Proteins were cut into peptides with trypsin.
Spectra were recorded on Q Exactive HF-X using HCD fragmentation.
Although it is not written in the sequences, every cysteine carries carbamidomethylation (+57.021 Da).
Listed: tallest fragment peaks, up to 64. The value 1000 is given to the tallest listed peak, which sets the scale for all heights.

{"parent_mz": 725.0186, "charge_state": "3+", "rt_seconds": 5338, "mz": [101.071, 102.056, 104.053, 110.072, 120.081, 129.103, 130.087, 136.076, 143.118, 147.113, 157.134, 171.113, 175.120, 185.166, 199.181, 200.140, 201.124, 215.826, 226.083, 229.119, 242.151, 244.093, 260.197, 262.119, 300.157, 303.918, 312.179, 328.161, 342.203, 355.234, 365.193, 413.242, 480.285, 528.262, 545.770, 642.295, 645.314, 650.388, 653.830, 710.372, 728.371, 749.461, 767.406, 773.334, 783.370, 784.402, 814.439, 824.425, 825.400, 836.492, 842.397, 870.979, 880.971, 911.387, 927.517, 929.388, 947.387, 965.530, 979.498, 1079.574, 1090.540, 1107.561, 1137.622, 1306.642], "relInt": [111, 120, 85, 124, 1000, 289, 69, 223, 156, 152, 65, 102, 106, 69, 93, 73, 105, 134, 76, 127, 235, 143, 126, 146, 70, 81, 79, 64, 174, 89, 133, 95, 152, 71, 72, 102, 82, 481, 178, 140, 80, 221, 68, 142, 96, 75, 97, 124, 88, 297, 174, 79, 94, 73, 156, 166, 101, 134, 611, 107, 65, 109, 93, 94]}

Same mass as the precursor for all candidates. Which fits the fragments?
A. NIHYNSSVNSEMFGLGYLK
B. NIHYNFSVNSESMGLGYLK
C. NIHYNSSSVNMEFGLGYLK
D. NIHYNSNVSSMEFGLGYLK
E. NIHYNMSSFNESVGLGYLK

E fits best. Matching the b and y ions to the spectrum gives 7 for A, 7 for B, 7 for C, 7 for D and 13 for E.

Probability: 99%
Ion assignments: {"147.113": "y1", "260.197": "y2", "480.285": "y4", "650.388": "y6", "749.461": "y7", "836.492": "y8", "965.530": "y9", "1079.574": "y10", "365.193": "b3", "528.262": "b4", "642.295": "b5", "773.334": "b6", "947.387": "b8", "129.103": "y1-H2O", "130.087": "y1-NH3", "929.388": "b8-H2O", "200.140": "a2", "143.118": "int GL-CO", "171.113": "int GL", "226.083": "int NE-H2O", "244.093": "int NE", "262.119": "int FN", "102.056": "imm E", "104.053": "imm M", "110.072": "imm H", "120.081": "imm F", "136.076": "imm Y"}